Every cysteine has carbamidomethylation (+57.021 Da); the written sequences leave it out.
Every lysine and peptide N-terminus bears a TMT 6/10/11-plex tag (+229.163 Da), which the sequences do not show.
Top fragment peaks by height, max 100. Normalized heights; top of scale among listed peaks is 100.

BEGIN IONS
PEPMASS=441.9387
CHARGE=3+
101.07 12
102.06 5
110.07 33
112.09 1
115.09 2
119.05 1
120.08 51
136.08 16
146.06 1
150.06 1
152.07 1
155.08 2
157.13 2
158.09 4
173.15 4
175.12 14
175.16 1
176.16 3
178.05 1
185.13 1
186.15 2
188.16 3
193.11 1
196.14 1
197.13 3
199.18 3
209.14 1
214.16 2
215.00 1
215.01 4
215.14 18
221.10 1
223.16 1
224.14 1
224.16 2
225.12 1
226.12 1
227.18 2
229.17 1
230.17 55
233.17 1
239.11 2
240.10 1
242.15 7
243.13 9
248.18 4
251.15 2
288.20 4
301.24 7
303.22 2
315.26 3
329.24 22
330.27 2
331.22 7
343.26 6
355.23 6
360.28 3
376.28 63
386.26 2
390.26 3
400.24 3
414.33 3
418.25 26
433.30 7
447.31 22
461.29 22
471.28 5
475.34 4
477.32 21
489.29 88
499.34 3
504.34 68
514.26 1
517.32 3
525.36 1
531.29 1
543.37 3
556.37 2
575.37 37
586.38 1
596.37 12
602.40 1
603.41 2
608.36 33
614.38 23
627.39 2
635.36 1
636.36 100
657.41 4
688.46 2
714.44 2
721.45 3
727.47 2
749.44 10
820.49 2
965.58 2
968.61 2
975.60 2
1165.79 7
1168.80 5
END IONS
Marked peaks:
y1 376.28
y2 447.31
y2++ 224.16
y3 504.34
y4 575.37
y5 688.46
b1 331.22
b2 418.25
b3 489.29
b4 636.36
b5 749.44
b2-H2O 400.24
b3-H2O 471.28
a1 303.22
a2 390.26
a3 461.29
a4 608.36
a5 721.45
internal IA-CO 157.13
internal IA 185.13
internal IAG 242.15
imm. F 120.08
intact tag 230.17
Peptide candidates:
* TSAFIAGAK | confident
Mods: only the fixed ones | Monoisotopic mass: 1322.7964 Da | Precursor error: -1.6 ppm | Share of listed intensity explained: 64% | Bond coverage: 8 of 8 | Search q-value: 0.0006 | Protein match: Activating signal cointegrator 1 complex subunit 3 (ASCC3, Q8N3C0) | Taxon: Homo sapiens | Neutral mass: 1322.794 Da | Residues whose order the peaks leave open: none

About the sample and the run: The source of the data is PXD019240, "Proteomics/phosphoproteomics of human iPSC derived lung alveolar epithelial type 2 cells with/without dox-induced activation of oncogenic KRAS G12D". Source organism: Homo sapiens. Sample details: strain: iPSC line with NKX2-1 GFP and SFTPC tdTomato reporters; material: iPSC-derived alveolar epithelial type 2 cells; genotype: doxycycline-inducible KRAS G12D in AAVS1; extract: whole proteome; tmt mix: doxycycline vs vehicle. Digestion enzyme: trypsin. MS/MS acquired on Q Exactive HF-X. Fragment m/z values are singly charged equivalents where a charge could be assigned, and as recorded otherwise.